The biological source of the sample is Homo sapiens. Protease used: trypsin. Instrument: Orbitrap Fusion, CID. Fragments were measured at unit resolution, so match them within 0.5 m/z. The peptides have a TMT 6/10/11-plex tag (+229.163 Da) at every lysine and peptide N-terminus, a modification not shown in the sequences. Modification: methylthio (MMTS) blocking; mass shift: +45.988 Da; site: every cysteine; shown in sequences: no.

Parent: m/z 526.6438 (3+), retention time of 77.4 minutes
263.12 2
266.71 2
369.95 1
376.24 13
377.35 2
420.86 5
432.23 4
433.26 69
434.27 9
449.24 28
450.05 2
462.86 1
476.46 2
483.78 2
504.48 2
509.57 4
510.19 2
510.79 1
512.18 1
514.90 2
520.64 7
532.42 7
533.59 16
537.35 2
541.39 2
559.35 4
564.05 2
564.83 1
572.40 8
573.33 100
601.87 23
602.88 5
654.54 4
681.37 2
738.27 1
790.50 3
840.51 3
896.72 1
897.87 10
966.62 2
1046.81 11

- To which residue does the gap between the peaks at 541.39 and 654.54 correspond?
  Peak-to-peak difference 113.15; matches leucine or isoleucine (L/I), residue mass 113.08.

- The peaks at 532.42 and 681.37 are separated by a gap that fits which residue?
  The observed gap, 148.95, agrees with the residue mass of cysteine (C) with methylthio (MMTS) blocking, 149.00.

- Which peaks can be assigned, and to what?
  376.24 is y1 +K, 433.26 is y2 +G, 532.42 is y3 +V, 266.71 is y3^2, 681.37 is y4 +C, 541.39 is b3 +VVL, 654.54 is b4 +L, 840.51 is b6 +GE, 420.86 is b6^2, 897.87 is b7 +G, 449.24 is b7^2, 1046.81 is b8 +C, 573.33 is b9^2 +V, 601.87 is b10^2 +G, 377.35 is y1 iso1

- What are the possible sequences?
  1) VVLLGEGCVGK (confidence 0.99)

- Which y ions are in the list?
  y1, y2, y3 and y4.

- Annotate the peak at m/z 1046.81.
  Ion b8 is the peak at m/z 1046.81: the first 8 residues (VVLLGEGC), charge 1+.